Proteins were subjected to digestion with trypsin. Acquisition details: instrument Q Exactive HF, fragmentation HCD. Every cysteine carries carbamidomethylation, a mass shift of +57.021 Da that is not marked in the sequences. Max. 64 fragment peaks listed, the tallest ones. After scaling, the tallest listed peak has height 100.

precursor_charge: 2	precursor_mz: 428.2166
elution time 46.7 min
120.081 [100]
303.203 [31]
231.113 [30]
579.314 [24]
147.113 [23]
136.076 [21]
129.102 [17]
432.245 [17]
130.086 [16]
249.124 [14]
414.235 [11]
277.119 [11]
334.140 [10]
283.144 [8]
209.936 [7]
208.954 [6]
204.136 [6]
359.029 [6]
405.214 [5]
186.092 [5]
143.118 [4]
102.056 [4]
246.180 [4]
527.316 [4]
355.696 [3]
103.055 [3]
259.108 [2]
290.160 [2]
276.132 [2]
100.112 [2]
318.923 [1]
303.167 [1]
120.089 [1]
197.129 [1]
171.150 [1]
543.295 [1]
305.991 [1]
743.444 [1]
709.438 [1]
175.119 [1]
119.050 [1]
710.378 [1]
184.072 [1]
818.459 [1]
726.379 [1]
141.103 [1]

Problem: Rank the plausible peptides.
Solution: EFFEGVK (99%)

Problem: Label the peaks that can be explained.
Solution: a1 = 102.06 | imm(F) = 120.08 | y1-H2O = 129.10 | y1-NH3 = 130.09 | y1 = 147.11 | y2 = 246.18 | a2 = 249.12 | b2-H2O = 259.11 | b2 = 277.12 | y5(2+) = 290.16 | y3 = 303.20 | int FEG = 334.14 | y4-H2O = 414.24 | y4 = 432.25 | y5 = 579.31 | y6 = 726.38

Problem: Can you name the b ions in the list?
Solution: b2.

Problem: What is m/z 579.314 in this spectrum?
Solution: Peak m/z 579.314 -> y5: the last 5 residues (FEGVK), charge 1+.